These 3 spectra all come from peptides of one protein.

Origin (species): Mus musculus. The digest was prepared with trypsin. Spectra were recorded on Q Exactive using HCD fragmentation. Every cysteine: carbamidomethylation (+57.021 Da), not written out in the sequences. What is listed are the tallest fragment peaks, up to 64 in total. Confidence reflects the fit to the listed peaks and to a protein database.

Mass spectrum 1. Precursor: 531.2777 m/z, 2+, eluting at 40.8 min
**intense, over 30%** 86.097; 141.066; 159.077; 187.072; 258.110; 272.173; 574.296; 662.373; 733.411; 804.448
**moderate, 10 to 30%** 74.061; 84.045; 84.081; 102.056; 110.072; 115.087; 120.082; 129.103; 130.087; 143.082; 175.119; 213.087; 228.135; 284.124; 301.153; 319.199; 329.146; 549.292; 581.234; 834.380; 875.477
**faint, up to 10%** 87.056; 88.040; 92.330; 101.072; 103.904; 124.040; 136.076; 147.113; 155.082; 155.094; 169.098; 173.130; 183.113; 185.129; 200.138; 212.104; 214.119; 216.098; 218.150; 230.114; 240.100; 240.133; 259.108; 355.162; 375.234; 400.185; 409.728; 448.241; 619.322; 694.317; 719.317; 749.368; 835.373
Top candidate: GEAAALTETAK (confident, 99%)
Fragment matches:
147.113,y1
218.150,y2
319.199,y3
448.241,y4
549.292,y5
662.373,y6
733.411,y7
804.448,y8
875.477,y9
187.072,b2
258.110,b3
329.146,b4
400.185,b5
129.103,y1-H2O
130.087,y1-NH3
200.138,y2-H2O
240.100,b3-H2O
159.077,a2
230.114,a3
301.153,a4
115.087,AA-CO internal
143.082,AA internal
185.129,AL internal
214.119,AAA internal
74.061,imm. T
84.045,imm. E-H2O
84.081,imm. K-NH3
86.097,imm. L/I
102.056,imm. E

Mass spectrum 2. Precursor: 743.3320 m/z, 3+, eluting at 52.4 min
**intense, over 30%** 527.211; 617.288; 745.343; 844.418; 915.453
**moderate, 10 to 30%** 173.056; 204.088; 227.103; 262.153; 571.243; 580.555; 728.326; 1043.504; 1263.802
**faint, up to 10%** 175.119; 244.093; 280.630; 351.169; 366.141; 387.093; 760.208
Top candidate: DGAPEGQDAENTQAVQPEESR (confident, 99%)
Fragment matches:
175.119,y1
262.153,y2
617.288,y5
745.343,y6
844.418,y7
915.453,y8
1043.504,y9
173.056,b2
244.093,b3
527.211,b6
728.326,y6-NH3
227.103,PE internal

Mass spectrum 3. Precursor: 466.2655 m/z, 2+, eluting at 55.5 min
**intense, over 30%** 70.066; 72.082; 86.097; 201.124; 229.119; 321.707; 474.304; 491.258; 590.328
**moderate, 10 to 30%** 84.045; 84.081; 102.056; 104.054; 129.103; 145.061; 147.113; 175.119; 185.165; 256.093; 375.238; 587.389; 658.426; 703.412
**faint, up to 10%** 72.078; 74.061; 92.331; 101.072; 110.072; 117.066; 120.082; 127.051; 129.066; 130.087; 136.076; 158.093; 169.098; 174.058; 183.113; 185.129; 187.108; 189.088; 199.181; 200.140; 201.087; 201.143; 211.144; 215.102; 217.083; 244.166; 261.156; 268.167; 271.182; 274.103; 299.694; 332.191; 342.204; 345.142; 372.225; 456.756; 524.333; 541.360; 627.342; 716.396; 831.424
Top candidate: GSEAIVSIR (confident, 99%)
Fragment matches:
175.119,y1
375.238,y3
474.304,y4
587.389,y5
658.426,y6
145.061,b2
274.103,b3
345.142,b4
158.093,y1-NH3
127.051,b2-H2O
256.093,b3-H2O
117.066,a2
72.082,imm. V
84.045,imm. E-H2O
86.097,imm. L/I
102.056,imm. E

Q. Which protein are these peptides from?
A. ATP-binding cassette sub-family C member 4 (Abcc4, E9Q236).

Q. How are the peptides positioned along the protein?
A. GSEAIVSIR (376-384), DGAPEGQDAENTQAVQPEESR (671-691), GEAAALTETAK (1279-1289).

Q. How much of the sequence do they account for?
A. 41 of the 1325 residues, or 3%.